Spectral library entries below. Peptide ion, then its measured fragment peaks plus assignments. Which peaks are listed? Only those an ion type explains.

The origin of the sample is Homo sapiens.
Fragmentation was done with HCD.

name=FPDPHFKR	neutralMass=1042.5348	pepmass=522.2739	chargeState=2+
120.0808[362] Imm-F
175.1185[162] y1
185.0914[33] internal PD-CO
213.0866[295] internal PD
217.1328[97] a2
235.1178[110] internal PH
245.1273[34] b2
294.1735[177] y4++
342.7002[818] y5++
360.1542[219] b3
400.2121[97] y6++
448.7403[428] y7++
450.2794[148] y3
510.2804[33] internal PHFK
587.3376[114] y4
684.3923[999] y5
799.4131[181] y6
896.4805[58] y7
END
Reliability: 0.99

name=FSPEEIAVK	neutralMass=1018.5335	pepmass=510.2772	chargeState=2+
120.0818[911] Imm-F
129.1032[174] y1-H2O
130.0872[168] y1-NH3
147.1137[253] y1
199.1089[151] internal PE-CO
207.1142[618] a2
227.1040[213] internal PE
235.1090[182] b2
246.1828[89] y2
317.2200[111] y3
356.1474[270] internal PEE
393.2260[999] y7++
430.3061[107] y4
469.2343[99] internal PEEI
540.2693[228] internal PEEIA
559.3487[257] y5
639.3392[94] internal PEEIAV
688.3920[350] y6
785.4455[452] y7
872.4810[44] y8
END
Reliability: 0.99

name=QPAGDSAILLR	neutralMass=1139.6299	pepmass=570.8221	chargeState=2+
129.0656[29] internal AG
175.1189[138] y1
199.1804[173] internal IL-CO
208.1082[143] b2-H2O
209.0918[97] b2-NH3
227.1752[105] internal IL
244.0928[68] internal AGD
288.2022[65] y2
401.2859[127] y3
452.1761[77] b5-NH3
514.3734[129] y4
539.2092[28] b6-NH3
561.8170[999] prec-H2O++
585.4101[144] y5
672.4394[278] y6
722.3497[75] b8-H2O
787.4634[153] y7
844.4890[130] y8
915.5230[471] y9
END
Reliability: 0.99